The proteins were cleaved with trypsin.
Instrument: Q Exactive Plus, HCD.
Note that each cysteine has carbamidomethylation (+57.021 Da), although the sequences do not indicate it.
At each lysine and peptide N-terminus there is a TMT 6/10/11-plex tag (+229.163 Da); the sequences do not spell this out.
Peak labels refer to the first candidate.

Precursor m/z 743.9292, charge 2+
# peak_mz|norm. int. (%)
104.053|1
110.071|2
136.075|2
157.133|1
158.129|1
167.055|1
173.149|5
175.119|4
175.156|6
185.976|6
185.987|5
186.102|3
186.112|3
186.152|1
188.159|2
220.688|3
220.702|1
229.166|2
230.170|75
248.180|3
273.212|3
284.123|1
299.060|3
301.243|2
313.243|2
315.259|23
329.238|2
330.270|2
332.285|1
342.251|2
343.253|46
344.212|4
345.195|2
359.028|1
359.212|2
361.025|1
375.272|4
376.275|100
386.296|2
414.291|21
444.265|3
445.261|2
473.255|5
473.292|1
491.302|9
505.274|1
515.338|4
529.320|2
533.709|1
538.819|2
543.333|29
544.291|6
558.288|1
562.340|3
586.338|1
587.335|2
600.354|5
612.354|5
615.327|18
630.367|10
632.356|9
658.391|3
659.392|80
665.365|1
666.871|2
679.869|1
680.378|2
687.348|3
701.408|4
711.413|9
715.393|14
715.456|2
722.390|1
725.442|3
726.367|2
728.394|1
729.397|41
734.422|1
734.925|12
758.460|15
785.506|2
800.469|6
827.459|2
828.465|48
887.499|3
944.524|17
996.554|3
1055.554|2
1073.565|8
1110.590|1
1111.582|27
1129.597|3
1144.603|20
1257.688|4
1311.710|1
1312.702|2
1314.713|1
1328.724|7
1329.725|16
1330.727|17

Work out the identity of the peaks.
y1 376.28; y2 491.30; y3 562.34; y4 659.39; y5 758.46; y6 887.50; y7 944.52; y8 1073.57; y9 1144.60; b1 343.25; b2 414.29; b3 543.33; b4 600.35; b5 729.40; b6 828.47; b8 996.55; b9 1111.58; y2-H2O 473.29; y8-H2O 1055.55; a1 315.26; a2 386.30; a3 515.34; a6 800.47; precursor-H2O²⁺ 734.93; int PAD 284.12; tag ion 230.17

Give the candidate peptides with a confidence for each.
IAEGEVPADK
Match confidence: 99%